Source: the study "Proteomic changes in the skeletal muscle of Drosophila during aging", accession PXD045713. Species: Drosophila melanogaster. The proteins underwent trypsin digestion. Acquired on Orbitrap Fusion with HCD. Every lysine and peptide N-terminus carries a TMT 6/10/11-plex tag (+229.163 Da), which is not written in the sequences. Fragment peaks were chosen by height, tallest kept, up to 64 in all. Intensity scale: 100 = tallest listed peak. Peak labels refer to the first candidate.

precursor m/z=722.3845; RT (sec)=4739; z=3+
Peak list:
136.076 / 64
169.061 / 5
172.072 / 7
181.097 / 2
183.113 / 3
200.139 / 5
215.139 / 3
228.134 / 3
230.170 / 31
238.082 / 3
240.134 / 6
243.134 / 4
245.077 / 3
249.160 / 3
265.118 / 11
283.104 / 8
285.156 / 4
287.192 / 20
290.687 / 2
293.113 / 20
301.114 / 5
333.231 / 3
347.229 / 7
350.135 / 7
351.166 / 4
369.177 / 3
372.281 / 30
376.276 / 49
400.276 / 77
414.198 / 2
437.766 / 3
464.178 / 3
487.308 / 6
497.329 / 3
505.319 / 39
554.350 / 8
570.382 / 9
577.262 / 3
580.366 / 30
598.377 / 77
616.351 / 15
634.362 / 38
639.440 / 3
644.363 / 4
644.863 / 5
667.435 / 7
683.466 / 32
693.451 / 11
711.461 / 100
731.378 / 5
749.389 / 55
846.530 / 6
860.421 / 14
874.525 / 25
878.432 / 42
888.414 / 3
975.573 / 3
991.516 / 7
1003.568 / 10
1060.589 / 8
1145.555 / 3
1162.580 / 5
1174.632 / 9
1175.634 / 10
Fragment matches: 376.276 -> y1 +K; 505.319 -> y2 +E; 634.362 -> y3 +E; 749.389 -> y4 +D; 878.432 -> y5 +E; 991.516 -> y6 +L; 1162.580 -> y8 +GN; 287.192 -> b1 +G; 400.276 -> b2 +I; 497.329 -> b3 +P; 598.377 -> b4 +T; 711.461 -> b5 +I; 874.525 -> b6 +Y; 1003.568 -> b7 +E; 1060.589 -> b8 +G; 1174.632 -> b9 +N; 487.308 -> y2-18; 616.351 -> y3-18; 731.378 -> y4-18; 860.421 -> y5-18; 1145.555 -> y8-17; 580.366 -> b4-18; 693.451 -> b5-18; 372.281 -> a2; 570.382 -> a4; 683.466 -> a5; 846.530 -> a6; 975.573 -> a7; 172.072 -> internal GN; 200.139 -> internal NL-28; 215.139 -> internal TI; 228.134 -> internal NL; 243.134 -> internal LE; 245.077 -> internal ED; 265.118 -> internal YE-28; 283.104 -> internal EGN-18; 285.156 -> internal GNL; 293.113 -> internal YE; 301.114 -> internal EGN; 350.135 -> internal YEG; 414.198 -> internal EGNL; 464.178 -> internal YEGN; 136.076 -> imm. Y; 230.170 -> tag ion; 1175.634 -> b9+i
Best candidate: GIPTIYEGNLEDEEK, almost certain
Mods: only the fixed ones
Formula: C90[13C]8H155N19[15N]2O33
Calculated mass: 2164.1305 Da
Precursor error: +0.5 ppm
Bond coverage: 14 of 14
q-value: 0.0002
Measured neutral mass: 2164.132 Da
Order taken from the database: none